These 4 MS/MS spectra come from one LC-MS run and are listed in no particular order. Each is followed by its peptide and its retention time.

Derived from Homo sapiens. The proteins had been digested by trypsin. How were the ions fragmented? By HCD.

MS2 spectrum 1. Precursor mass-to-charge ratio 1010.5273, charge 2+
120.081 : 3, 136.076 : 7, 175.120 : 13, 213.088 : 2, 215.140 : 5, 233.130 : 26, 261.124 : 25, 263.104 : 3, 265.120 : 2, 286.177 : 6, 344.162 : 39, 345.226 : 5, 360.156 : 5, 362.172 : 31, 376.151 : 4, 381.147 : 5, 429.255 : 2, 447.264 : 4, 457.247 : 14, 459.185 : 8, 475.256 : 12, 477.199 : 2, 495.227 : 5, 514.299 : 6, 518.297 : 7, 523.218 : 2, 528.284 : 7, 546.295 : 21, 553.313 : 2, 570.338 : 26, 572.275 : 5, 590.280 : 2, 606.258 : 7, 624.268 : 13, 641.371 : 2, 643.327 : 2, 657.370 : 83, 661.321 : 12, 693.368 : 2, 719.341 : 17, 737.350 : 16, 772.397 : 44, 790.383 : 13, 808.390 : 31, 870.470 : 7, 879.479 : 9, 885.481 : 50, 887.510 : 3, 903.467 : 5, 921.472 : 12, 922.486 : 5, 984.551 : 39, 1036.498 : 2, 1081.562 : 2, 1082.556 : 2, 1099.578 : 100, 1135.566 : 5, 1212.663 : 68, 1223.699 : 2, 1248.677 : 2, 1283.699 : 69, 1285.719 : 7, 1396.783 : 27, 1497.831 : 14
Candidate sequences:
#1 FDPYTLAIDVLDSPQAVR	99%
Identified fragments:
ion	m/z
y1+	175.120
y3+	345.226
y5+	570.338
y6+	657.370
y7+	772.397
y8+	885.481
y9+	984.551
y10+	1099.578
y11+	1212.663
y12+	1283.699
y13+	1396.783
y14+	1497.831
y16++	879.479
b2+	263.104
b3+	360.156
b4+	523.218
b5+	624.268
b6+	737.350
b7+	808.390
b8+	921.472
b9+	1036.498
b10+	1135.566
y5-NH3+	553.313
y10-H2O+	1081.562
y10-NH3+	1082.556
y16-H2O++	870.470
b5-H2O+	606.258
b6-H2O+	719.341
b7-H2O+	790.383
b8-H2O+	903.467
a4+	495.227
internal-DP	213.088
internal-TL	215.140
internal-PY-CO	233.130
internal-PY	261.124
internal-YT	265.120
internal-TLA	286.177
internal-PYT-H2O	344.162
internal-PYT	362.172
internal-DPY	376.151
internal-PYTL	475.256
internal-DPYT	477.199
internal-PYTLA	546.295
imm(F)	120.081
imm(Y)	136.076
Elution time: 67.3 minutes

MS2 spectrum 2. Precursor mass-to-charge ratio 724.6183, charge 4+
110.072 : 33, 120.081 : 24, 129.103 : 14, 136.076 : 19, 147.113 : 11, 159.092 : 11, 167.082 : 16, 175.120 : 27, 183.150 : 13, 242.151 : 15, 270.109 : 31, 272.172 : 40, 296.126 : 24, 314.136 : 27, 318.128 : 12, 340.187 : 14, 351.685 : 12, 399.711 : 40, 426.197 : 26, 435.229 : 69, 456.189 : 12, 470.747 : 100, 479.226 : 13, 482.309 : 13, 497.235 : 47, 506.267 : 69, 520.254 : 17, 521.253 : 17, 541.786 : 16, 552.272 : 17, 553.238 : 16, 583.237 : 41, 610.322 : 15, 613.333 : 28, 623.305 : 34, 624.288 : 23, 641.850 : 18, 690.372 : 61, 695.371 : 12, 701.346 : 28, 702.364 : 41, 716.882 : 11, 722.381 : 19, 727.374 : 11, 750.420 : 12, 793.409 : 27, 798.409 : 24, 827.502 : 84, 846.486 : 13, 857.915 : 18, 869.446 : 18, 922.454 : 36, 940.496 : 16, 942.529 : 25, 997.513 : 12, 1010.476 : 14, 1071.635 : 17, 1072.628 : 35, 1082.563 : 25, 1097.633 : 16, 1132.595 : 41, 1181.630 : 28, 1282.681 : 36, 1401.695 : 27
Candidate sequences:
#1 EREAAVAAAAAAVPSEPGDPLEAVAFEEK	99%
Identified fragments:
ion	m/z
y1+	147.113
y4+	552.272
y5+	623.305
y6+	722.381
y7+	793.409
y8+	922.454
y10+	1132.595
y13+	1401.695
y13++	701.346
y16++	857.915
b7+	727.374
b8+	798.409
b8++	399.711
b9+	869.446
b9++	435.229
b10+	940.496
b10++	470.747
b11++	506.267
b12+	1082.563
b12++	541.786
b13+	1181.630
y1-H2O+	129.103
internal-AAV	242.151
internal-PGD	270.109
internal-PSE-H2O	296.126
internal-PSE	314.136
internal-PLE	340.187
internal-PSEPGD	583.237
imm(F)	120.081
Elution time: 50.8 minutes

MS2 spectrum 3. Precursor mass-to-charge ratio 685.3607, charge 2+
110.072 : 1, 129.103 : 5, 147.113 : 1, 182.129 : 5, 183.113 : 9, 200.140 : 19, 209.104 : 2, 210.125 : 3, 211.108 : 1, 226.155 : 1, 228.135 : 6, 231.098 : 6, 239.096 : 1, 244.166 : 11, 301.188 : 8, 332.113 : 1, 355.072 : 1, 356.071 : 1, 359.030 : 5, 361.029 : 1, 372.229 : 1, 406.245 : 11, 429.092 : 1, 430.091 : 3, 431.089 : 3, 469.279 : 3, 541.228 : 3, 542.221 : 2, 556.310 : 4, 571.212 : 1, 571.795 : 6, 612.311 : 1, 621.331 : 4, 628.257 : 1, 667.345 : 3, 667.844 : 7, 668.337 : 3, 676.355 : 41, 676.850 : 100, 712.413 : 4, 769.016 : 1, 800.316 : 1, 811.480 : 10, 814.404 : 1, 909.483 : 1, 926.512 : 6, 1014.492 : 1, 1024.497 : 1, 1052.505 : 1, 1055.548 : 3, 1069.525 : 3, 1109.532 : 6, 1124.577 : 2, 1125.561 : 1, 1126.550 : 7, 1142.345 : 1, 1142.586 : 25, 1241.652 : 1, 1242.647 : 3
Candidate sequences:
#1 QVSEDVRSPAGPK	99%
Identified fragments:
ion	m/z
y1+	147.113
y2+	244.166
y3+	301.188
y4+	372.229
y5+	469.279
y6+	556.310
y7+	712.413
y8+	811.480
y8++	406.245
y9+	926.512
y10+	1055.548
y11+	1142.586
y11++	571.795
y12+	1241.652
y12++	621.331
b2+	228.135
b7+	814.404
b10+	1069.525
b11+	1126.550
b12++	612.311
y1-H2O+	129.103
y2-H2O+	226.155
y9-NH3+	909.483
y11-H2O+	1124.577
y11-NH3+	1125.561
b2-H2O+	210.125
b2-NH3+	211.108
b5-H2O+	541.228
b10-NH3+	1052.505
b11-NH3+	1109.532
a2+	200.140
precursor-H2O++	676.355
precursor-NH3++	676.850
Elution time: 21.6 minutes

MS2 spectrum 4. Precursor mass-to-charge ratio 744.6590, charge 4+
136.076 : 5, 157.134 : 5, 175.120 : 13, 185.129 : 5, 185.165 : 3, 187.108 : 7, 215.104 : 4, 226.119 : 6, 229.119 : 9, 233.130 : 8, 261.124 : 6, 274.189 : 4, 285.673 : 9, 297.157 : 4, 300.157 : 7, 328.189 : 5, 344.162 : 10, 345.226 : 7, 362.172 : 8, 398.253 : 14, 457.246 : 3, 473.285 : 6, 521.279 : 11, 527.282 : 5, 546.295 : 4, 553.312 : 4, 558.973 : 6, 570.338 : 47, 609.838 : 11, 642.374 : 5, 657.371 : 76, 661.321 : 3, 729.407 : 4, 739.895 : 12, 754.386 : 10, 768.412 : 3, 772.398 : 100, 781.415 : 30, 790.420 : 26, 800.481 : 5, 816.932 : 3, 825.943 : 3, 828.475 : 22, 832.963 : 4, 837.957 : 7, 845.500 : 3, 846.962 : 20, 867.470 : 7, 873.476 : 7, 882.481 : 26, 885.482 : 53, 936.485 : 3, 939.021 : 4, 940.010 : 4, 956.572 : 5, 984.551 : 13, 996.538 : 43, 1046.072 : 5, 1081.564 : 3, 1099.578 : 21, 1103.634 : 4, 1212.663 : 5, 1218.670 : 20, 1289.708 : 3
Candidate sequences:
#1 IQRPFSVKFDPYTLAIDVLDSPQAVR	99%
Identified fragments:
ion	m/z
y1+	175.120
y2+	274.189
y3+	345.226
y4+	473.285
y5+	570.338
y5++	285.673
y6+	657.371
y7+	772.398
y8+	885.482
y9+	984.551
y10+	1099.578
y11+	1212.663
b3+	398.253
b5+	642.374
b6+	729.407
b7+	828.475
b8+	956.572
b9+	1103.634
b10+	1218.670
b10++	609.838
b12++	739.895
b13++	790.420
b13+++	527.282
b14++	846.962
b15++	882.481
b16++	939.021
b17++	996.538
b18++	1046.072
y5-NH3+	553.312
y7-H2O+	754.386
y8-H2O+	867.470
y10-H2O+	1081.564
b13-H2O++	781.415
b14-H2O++	837.957
b15-H2O++	873.476
a7+	800.481
internal-LA-CO	157.134
internal-LA	185.129
internal-SV	187.108
internal-DV	215.104
internal-PQ	226.119
internal-ID	229.119
internal-PY-CO	233.130
internal-PY	261.124
internal-PQA	297.157
internal-AID	300.157
internal-IDV	328.189
internal-PYT-H2O	344.162
internal-PYT	362.172
internal-PYTLA	546.295
imm(Y)	136.076
Elution time: 59.6 minutes